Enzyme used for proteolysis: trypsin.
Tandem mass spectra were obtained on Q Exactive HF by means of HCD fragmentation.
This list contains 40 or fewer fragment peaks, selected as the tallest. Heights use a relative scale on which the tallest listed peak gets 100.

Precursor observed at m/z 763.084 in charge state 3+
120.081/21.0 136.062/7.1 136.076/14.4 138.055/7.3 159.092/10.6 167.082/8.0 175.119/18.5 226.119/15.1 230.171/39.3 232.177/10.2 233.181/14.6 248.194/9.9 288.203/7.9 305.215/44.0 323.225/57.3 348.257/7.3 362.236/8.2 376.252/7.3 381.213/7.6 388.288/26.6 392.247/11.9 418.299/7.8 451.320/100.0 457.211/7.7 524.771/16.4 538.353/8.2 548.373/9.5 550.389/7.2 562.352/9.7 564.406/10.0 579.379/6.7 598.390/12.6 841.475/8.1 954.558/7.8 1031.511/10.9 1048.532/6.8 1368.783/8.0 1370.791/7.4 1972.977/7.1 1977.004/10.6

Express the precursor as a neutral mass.
Multiplying (m/z − 1.00728) by 3 gives a neutral mass of 2286.230 Da.

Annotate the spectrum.
imm F 120.081, imm W 159.092, whole tag 305.215, b_1 392.247, y_1 451.320, b_6 2+ 524.771, y_2 598.390, y_4 841.475, y_5 954.558, b_6-NH3 1031.511, b_6 1048.532

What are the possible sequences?
#1 (+304.21)-SQQERDWVLNEFK(+304.21): 0.99

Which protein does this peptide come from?
Probable ATP-dependent RNA helicase DDX5 (Ddx5, Q61656), residues 376 to 388.